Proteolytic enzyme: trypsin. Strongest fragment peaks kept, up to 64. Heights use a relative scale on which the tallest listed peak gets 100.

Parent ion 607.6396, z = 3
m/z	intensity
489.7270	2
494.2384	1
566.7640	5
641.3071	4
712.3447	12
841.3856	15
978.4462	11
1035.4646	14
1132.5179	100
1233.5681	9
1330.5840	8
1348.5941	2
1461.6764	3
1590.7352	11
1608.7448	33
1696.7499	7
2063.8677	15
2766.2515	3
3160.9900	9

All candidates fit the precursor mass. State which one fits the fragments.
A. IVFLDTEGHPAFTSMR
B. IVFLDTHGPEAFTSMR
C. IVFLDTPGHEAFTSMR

Answer: C

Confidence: near certain
Peak annotations: 489.7270 -> y8 2+ | 494.2384 -> y4 | 566.7640 -> y10 2+ | 641.3071 -> y5 | 712.3447 -> y6 | 841.3856 -> y7 | 978.4462 -> y8 | 1035.4646 -> y9 | 1132.5179 -> y10 | 1233.5681 -> y11 | 1330.5840 -> y12-H2O | 1348.5941 -> y12 | 1461.6764 -> y13 | 1590.7352 -> y14-H2O | 1608.7448 -> y14